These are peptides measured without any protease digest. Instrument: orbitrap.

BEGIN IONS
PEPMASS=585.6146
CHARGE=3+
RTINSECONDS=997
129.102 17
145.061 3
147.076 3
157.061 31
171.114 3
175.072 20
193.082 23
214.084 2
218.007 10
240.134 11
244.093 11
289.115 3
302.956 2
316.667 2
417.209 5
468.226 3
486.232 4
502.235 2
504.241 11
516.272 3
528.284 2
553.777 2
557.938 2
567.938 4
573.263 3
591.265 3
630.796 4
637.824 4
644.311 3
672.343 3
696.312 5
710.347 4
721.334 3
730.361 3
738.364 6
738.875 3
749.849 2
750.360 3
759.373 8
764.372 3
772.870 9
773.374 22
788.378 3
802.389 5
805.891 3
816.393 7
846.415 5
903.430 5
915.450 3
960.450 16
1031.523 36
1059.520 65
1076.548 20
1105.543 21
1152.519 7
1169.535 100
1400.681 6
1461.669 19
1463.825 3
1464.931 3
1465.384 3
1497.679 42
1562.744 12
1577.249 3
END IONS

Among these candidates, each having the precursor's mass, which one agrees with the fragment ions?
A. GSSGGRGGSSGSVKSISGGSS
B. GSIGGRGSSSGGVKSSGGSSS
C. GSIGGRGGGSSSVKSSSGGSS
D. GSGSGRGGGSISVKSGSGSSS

GSIGGRGSSSGGVKSSGGSSS (B). Matches among the b and y ions: 6 for A, 15 for B, 10 for C and 11 for D.

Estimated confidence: confident
Identified fragments: {"b(13)": 1059.52, "y(18)": 1497.68, "a(13)": 1031.52, "y(2)": 193.08, "b(19)-NH3++": 773.37, "y(2)-H2O": 175.07, "b(12)": 960.45, "b(19)": 1562.74, "b(3)-H2O": 240.13, "b(19)-H2O++": 772.87, "b(9)": 759.37, "y(14)-H2O": 1152.52, "b(20)-H2O++": 816.39, "b(17)-H2O": 1400.68, "b(18)++": 738.36, "b(11)": 903.43, "b(10)": 846.42, "y(8)": 696.31, "b(15)++": 637.82, "b(2)": 145.06, "b(8)": 672.34, "internal SSGG": 289.12, "y(19)++": 805.89, "internal IG": 171.11, "b(6)": 528.28}